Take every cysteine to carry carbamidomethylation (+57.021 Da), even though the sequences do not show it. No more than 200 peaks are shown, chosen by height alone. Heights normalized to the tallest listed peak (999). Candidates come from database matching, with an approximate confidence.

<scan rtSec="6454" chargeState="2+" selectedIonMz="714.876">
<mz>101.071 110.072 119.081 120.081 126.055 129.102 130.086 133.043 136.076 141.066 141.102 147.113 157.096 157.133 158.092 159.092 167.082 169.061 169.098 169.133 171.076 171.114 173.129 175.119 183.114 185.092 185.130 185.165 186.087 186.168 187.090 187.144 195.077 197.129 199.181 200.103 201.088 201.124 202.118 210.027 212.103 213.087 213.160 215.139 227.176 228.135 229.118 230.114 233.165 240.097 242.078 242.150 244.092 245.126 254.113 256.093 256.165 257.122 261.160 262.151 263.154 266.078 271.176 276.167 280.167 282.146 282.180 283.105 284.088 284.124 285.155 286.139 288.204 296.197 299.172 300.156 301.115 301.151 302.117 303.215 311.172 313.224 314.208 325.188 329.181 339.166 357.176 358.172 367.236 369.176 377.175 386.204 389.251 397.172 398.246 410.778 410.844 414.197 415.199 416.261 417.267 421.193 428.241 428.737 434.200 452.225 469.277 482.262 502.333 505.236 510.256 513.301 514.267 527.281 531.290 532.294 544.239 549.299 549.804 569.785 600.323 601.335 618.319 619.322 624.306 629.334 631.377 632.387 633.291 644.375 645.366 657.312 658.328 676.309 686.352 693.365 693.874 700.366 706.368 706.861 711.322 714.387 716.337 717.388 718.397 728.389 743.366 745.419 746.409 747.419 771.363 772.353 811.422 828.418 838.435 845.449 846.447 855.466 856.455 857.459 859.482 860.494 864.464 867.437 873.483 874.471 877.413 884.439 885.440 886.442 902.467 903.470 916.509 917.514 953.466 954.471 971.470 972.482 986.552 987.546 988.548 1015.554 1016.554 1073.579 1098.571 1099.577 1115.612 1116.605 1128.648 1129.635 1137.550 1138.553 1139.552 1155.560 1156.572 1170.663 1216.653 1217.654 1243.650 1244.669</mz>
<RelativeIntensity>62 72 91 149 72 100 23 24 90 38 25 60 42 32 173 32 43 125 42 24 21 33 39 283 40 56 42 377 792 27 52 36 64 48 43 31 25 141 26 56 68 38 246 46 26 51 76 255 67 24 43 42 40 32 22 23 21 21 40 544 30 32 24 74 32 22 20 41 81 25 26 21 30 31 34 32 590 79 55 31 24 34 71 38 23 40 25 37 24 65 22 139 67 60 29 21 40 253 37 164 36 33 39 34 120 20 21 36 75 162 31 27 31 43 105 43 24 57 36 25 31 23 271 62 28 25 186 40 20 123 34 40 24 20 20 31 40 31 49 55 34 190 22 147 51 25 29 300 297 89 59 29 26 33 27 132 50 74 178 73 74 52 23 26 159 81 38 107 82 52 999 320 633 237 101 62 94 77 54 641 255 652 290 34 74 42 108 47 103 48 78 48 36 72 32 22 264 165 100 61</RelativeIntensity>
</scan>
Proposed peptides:
1. QVADLTAENQALR	85%
Mods: none
Monoisotopic mass: 1427.7369 Da
Explained intensity: 20%
Cleavages seen: 7 of 12
Protein: Paramyosin (DPMN_112278, A0A9D4QQI0)
Precursor neutral mass: 1427.737 Da
Order taken from the database: Q1-V2, T6-E8, N9-A11
Matched peaks:
- y8, 902.47
- y9, 1015.55
- y8 13C, 903.47
- y9 13C, 1016.55
- y1, 175.12
- b4, 414.20
- y1-NH3, 158.09
- a4, 386.20
- a1, 101.07
- b4-NH3, 397.17
- b2, 228.14
- prec-NH3++, 706.37
- b5, 527.28
- b4 13C, 415.20
- b3, 299.17
- b8, 828.42
- b5-NH3, 510.26
- y2, 288.20
- a3, 271.18
- y5, 601.34
- b3-NH3, 282.15
Likely also present: IFCVHGGLSPSIQTLDQIR/3 at m/z 714.38, with b2 261.16, y3 416.26, b3 421.19, y4 531.29, y5 644.38, b5 657.31, y6 745.42, b7 771.36, y7 873.48, b8 884.44, b9 971.47, b11 1155.56

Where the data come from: The sample is from Dreissena rostriformis bugensis. Sample details: material: digestive gland. The peptides come from proteins digested with trypsin. Acquisition was done on Q Exactive HF-X.